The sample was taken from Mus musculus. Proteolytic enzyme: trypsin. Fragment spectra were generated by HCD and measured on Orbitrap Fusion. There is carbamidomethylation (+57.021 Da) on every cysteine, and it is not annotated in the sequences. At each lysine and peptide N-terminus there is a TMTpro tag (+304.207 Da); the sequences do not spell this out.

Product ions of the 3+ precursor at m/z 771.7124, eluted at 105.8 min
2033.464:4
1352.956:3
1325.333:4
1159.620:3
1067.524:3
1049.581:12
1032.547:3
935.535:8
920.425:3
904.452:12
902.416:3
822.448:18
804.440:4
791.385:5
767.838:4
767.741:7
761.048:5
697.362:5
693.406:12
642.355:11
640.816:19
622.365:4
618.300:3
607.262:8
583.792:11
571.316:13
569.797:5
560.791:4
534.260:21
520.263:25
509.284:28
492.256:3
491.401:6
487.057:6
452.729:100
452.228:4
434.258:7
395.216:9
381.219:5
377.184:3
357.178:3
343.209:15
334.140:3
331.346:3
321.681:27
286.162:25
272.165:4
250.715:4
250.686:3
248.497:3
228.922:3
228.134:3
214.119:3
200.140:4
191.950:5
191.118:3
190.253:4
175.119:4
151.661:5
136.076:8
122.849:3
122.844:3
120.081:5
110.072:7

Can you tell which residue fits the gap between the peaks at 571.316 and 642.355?
The gap equals 71.039 and corresponds to alanine (A), which has a residue mass of 71.037.

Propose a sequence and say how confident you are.
EHAFDYVNIEALPS(+79.97)PAR
ID confidence: secure

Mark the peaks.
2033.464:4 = none
1352.956:3 = none
1325.333:4 = none
1159.620:3 = none
1067.524:3 = none
1049.581:12 = y10-H3PO4
1032.547:3 = none
935.535:8 = y9-H3PO4
920.425:3 = y8
904.452:12 = b5
902.416:3 = y8-H2O
822.448:18 = y8-H3PO4
804.440:4 = none
791.385:5 = y7
767.838:4 = none
767.741:7 = none
761.048:5 = none
697.362:5 = b9²⁺
693.406:12 = y7-H3PO4
642.355:11 = b3
640.816:19 = b8²⁺
622.365:4 = y6-H3PO4
618.300:3 = none
607.262:8 = y5
583.792:11 = b7²⁺
571.316:13 = b2
569.797:5 = none
560.791:4 = none
534.260:21 = b6²⁺
520.263:25 = none
509.284:28 = y5-H3PO4
492.256:3 = none
491.401:6 = none
487.057:6 = none
452.729:100 = b5²⁺
452.228:4 = none
434.258:7 = b1
395.216:9 = b4²⁺
381.219:5 = none
377.184:3 = internal YVN
357.178:3 = internal NIE
343.209:15 = y3
334.140:3 = internal AFD
331.346:3 = none
321.681:27 = b3²⁺
286.162:25 = b2²⁺
272.165:4 = none
250.715:4 = none
250.686:3 = none
248.497:3 = none
228.922:3 = none
228.134:3 = internal NI
214.119:3 = internal VN
200.140:4 = internal NI-CO
191.950:5 = none
191.118:3 = none
190.253:4 = none
175.119:4 = y1
151.661:5 = none
136.076:8 = immonium Y
122.849:3 = none
122.844:3 = none
120.081:5 = immonium F
110.072:7 = immonium H

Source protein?
RWD domain-containing protein 2B (Rwdd2b, Q99M03), residues 131 to 147.

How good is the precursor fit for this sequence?
m/z (calc) = 771.7127; error = -0.4 ppm.